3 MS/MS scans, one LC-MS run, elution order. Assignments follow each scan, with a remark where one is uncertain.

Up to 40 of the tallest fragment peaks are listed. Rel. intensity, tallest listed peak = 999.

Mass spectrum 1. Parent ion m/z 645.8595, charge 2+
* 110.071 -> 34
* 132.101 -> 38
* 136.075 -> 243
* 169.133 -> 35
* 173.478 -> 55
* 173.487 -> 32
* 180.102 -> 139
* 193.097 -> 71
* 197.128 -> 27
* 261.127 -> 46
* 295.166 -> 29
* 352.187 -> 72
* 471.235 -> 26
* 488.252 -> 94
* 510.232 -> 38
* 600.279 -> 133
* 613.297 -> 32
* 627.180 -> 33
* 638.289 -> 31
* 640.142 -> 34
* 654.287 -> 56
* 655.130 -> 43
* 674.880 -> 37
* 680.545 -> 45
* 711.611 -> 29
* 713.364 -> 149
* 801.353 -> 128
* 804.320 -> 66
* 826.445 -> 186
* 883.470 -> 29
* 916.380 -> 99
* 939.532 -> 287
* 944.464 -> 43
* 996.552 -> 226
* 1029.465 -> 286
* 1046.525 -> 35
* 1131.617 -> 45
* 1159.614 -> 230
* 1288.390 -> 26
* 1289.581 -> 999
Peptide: AVYHEILIGYL
How sure: 99%
PTMs: none
Chemical formula: C63H95N13O16
Calculated mass: 1289.7020 Da
Matched intensity: 40%
Labelled peaks: b8 = 939.532, immonium Y = 136.075, b10 = 1159.614, b9 = 996.552, b7 = 826.445, b6 = 713.364, b5 = 600.279, y3 = 352.187, a10 = 1131.617, y1 = 132.101, immonium H = 110.071, y2 = 295.166, b4 = 471.235

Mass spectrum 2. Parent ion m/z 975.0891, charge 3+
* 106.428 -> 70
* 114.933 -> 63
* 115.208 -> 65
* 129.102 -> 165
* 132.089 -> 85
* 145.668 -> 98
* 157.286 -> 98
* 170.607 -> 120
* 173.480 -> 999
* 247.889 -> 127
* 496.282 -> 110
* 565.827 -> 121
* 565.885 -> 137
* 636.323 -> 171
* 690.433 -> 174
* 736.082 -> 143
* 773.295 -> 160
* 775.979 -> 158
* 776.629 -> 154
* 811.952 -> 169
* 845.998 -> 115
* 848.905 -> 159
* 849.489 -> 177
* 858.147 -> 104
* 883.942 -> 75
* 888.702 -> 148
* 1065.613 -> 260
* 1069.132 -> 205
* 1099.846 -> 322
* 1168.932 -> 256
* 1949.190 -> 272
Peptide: unassigned

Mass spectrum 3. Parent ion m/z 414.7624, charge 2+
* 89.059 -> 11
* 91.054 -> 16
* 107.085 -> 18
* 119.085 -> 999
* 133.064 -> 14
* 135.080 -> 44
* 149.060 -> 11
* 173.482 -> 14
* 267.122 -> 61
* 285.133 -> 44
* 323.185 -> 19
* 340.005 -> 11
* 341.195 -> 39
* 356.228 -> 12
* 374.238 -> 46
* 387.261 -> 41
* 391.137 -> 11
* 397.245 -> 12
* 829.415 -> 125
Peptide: no confident match

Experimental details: Material from Homo sapiens was analysed. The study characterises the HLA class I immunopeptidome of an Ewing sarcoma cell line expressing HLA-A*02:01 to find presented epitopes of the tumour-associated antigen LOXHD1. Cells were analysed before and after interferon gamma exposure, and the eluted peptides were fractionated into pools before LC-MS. Recorded for this sample: run type: fraction series; strain: SK-N-MC expressing HLA-A*02:01; material: cells; health: Ewing sarcoma; treatment: untreated; extract: HLA class I peptides (bb7.2 immunoprecipitation); fraction: 9. The peptides under study were measured in the absence of a protease digestion step. The spectra were recorded on Orbitrap Fusion.